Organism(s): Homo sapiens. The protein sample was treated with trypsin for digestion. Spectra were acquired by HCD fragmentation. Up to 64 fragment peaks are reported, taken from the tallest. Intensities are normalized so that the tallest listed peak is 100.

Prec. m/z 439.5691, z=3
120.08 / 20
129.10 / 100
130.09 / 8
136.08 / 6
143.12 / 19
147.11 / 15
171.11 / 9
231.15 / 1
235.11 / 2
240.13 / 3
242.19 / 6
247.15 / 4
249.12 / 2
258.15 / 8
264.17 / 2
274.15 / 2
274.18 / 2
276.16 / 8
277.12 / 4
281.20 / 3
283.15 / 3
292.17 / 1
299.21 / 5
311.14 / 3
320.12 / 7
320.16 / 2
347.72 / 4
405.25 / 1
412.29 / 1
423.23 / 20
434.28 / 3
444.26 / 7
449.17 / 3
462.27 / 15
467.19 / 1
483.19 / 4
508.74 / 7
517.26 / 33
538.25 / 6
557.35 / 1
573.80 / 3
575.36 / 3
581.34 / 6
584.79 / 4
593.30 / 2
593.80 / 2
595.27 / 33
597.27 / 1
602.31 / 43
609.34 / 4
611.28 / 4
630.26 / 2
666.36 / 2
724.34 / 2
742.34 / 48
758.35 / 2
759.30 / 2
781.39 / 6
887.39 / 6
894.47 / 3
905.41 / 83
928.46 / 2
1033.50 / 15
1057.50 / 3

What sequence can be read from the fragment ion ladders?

The precursor, m/z 439.5691 with charge state 3+, has neutral mass 1315.685 Da.

The y series is read from the C-terminus and starts from water plus a proton (19.018):
y1 147.11: +128.09 = K
y2 276.16: +129.05 = E
y3 423.23: +147.07 = F
y4 538.25: +115.02 = D
y5 595.27: +57.02 = G
y6 742.34: +147.07 = F
y7 905.41: +163.07 = Y
y8 1033.50: +128.09 = K
Last y -> MH+ (whole peptide): 283.19 = an unread stretch

b fragments, read from the N-terminus, starting with one proton (1.007):
b2 171.11: +170.10 = maybe A + V, or G + L/I; order not shown
b4 412.29: +241.18 = maybe K + L/I; order not shown
b5 575.36: +163.07 = Y

b 171.11 plus y 1033.50 differs from the neutral mass plus two protons by 113.09 = L/I

These singly charged ions give only part of the sequence: <170.10>LKYFGDFEK. L is written for L/I.

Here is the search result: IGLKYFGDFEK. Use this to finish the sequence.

170.10 = IG (calculated 170.106)
Whole peptide: calculated 1315.681 Da, measured 1315.685.

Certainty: 99%
Fragment annotation: 147.11 (y1) | 276.16 (y2) | 423.23 (y3) | 538.25 (y4) | 595.27 (y5) | 742.34 (y6) | 905.41 (y7) | 1033.50 (y8) | 517.26 (y8++) | 573.80 (y9++) | 602.31 (y10++) | 171.11 (b2) | 412.29 (b4) | 575.36 (b5) | 129.10 (y1-H2O) | 130.09 (y1-NH3) | 258.15 (y2-H2O) | 887.39 (y7-H2O) | 508.74 (y8-NH3++) | 593.30 (y10-H2O++) | 593.80 (y10-NH3++) | 557.35 (b5-H2O) | 143.12 (a2) | 242.19 (internal LK) | 249.12 (internal FE-CO) | 264.17 (internal KY-CO) | 277.12 (internal FE) | 283.15 (internal YF-CO) | 292.17 (internal KY) | 299.21 (internal GLK) | 311.14 (internal YF) | 320.12 (internal FGD) | 405.25 (internal LKY) | 449.17 (internal GDFE) | 462.27 (internal GLKY) | 467.19 (internal FGDF) | 483.19 (internal YFGD) | 120.08 (imm(F)) | 136.08 (imm(Y))